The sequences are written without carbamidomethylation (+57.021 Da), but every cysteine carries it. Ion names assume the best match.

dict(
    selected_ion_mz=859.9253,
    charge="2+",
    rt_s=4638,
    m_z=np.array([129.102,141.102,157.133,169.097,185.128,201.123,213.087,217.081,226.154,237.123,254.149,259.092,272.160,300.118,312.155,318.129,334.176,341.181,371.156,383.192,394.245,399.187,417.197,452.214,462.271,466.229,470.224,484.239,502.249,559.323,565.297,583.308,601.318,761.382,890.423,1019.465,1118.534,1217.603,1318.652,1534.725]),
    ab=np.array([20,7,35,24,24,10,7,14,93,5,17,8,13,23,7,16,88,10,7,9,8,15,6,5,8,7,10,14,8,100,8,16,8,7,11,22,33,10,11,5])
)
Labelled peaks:
  237.123 y(2)
  334.176 y(3)
  462.271 y(4)
  559.323 y(5)
  761.382 y(7)
  890.423 y(8)
  1019.465 y(9)
  1118.534 y(10)
  1217.603 y(11)
  1318.652 y(12)
  1534.725 y(14)
  185.128 b(2)
  272.160 b(3)
  502.249 b(5)
  601.318 b(6)
  254.149 b(3)-18
  383.192 b(4)-18
  484.239 b(5)-18
  583.308 b(6)-18
  157.133 a(2)
  141.102 PA-28 internal
  169.097 PA internal
  201.123 LS internal
  213.087 DP internal
  217.081 SE internal
  226.154 PK internal
  259.092 EE internal
  300.118 SDP internal
  318.129 SET internal
  341.181 DPK internal
  394.245 PKPA internal
  417.197 SETV internal
ID: ALSETVVEESDPKPAF (0.99)
PTMs: none
Calculated monoisotopic mass: 1717.8410 Da
Precursor error: -2.9 ppm
Intensity explained: 89%
Neutral mass: 1717.836 Da
Peptide ends: one end was not made by the enzyme
Order taken from the database: A1-L2, S10-D11, A15-F16

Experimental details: The study covers Homo sapiens and Mus musculus. Proteolysis was carried out with trypsin. Instrument for these spectra: Orbitrap Exploris 480.